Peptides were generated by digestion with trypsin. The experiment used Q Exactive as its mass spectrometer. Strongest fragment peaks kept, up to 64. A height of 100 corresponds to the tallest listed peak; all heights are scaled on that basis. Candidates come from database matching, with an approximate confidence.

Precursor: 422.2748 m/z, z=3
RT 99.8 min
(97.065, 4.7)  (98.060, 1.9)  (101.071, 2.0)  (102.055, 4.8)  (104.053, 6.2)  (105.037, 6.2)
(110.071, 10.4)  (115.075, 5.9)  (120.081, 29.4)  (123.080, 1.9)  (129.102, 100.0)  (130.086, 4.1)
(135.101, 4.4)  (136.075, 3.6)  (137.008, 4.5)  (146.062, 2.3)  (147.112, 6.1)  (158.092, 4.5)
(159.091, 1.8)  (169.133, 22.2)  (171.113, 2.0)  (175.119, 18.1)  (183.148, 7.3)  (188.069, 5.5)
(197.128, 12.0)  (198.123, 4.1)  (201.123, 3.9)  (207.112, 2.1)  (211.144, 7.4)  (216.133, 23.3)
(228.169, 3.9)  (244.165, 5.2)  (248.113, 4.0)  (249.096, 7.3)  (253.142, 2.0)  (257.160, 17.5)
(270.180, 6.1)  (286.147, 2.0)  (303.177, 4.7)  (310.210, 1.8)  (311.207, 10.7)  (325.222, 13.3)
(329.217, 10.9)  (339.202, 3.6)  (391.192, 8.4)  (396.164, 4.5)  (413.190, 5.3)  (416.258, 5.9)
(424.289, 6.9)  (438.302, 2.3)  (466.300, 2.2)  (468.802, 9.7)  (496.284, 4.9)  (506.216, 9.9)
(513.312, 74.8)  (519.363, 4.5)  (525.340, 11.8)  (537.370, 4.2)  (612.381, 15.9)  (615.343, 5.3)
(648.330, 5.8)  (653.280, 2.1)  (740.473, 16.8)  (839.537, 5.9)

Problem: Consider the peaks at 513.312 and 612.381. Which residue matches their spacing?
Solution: The match is valine (V): gap 99.069, residue mass 99.068.

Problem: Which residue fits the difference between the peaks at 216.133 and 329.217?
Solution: Observed 113.084, residue mass 113.084, matched to leucine or isoleucine (L/I).

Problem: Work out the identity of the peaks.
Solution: 175.119 (y1 +R) | 303.177 (y2 +Q) | 416.258 (y3 +L) | 513.312 (y4 +P) | 257.160 (y4 2+) | 612.381 (y5 +V) | 740.473 (y6 +K) | 839.537 (y7 +V) | 468.802 (y8 2+ +P) | 216.133 (b2 +SK) | 329.217 (b3 +L) | 525.340 (b5 +PV) | 158.092 (y1-NH3) | 286.147 (y2-NH3) | 496.284 (y4-NH3) | 198.123 (b2-H2O) | 311.207 (b3-H2O) | 310.210 (internal-LPV) | 325.222 (internal-PVK) | 339.202 (internal-PLQ) | 424.289 (internal-PVKV) | 438.302 (internal-KLPV) | 101.071 (immonium Q)

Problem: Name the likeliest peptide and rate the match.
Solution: SKLPVKVPLQR
Probability: 98%

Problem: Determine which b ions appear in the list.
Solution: b2, b3 and b5.